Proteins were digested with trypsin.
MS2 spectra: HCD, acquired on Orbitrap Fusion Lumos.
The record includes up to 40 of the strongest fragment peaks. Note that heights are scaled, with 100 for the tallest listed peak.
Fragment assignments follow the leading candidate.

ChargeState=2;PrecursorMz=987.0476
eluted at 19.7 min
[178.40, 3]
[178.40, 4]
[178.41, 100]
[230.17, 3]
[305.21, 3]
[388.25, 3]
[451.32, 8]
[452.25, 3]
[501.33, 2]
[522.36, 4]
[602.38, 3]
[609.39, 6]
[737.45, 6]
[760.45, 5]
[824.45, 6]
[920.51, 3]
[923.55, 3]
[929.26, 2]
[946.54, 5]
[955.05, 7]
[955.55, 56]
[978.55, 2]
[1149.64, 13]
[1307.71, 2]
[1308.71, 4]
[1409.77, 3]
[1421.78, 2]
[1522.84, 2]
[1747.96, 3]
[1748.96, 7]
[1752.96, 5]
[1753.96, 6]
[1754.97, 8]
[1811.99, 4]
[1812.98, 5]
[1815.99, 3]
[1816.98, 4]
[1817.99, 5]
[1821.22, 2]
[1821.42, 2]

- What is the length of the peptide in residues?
  Length: 13 residues.

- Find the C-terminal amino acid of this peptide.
  Lysine, written K.

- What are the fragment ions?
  [(451.32, "y1"), (522.36, "y2"), (609.39, "y3"), (737.45, "y4"), (923.55, "y6"), (1149.64, "y8"), (1307.71, "y10"), (452.25, "b1"), (824.45, "b5"), (501.33, "b2-CH4SO"), (602.38, "b3-CH4SO"), (760.45, "b5-CH4SO"), (955.05, "precursor-CH4SO^2"), (305.21, "tag ion")]

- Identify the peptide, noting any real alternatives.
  {"(tmtpro)-M(ox)LTGTPESVQSAK(tmtpro)": 0.99}

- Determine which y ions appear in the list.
  y1, y2, y3, y4, y6, y8 and y10.

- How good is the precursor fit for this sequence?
  +0.5 ppm, based on a calculated m/z of 987.0471.